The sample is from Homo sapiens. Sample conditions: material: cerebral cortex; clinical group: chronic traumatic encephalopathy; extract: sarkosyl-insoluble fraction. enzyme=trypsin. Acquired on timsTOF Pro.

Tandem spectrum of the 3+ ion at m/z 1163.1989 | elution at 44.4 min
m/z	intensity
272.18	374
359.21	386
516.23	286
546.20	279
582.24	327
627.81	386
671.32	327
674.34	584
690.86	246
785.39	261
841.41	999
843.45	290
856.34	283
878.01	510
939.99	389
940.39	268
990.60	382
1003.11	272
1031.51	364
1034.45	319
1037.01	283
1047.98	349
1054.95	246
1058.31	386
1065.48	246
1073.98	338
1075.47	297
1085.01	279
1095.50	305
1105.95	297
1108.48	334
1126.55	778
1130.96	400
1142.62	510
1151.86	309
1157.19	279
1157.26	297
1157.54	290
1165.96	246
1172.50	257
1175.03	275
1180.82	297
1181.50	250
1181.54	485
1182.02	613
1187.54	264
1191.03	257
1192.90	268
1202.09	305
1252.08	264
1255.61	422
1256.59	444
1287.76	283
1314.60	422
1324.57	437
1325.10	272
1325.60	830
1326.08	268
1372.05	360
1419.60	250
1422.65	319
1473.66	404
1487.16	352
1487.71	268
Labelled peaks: 272.18 [y2], 359.21 [y3], 841.41 [y8], 1126.55 [y11], 627.81 [y12++], 671.32 [y13++], 1314.60 [y24++], 516.23 [b5], 1073.98 [b19++], 1181.54 [b21++], 1085.01 [y21-NH3++], 1065.48 [b19-NH3++], 1108.48 [b20-H2O++], 1172.50 [b21-H2O++], 1157.19 [precursor-H2O+++], 1157.54 [precursor-NH3+++]
Sequence: VSEEAESQQQWDTSKGEQVSQN[Deamidated]GLPAEQGSPR - 0.50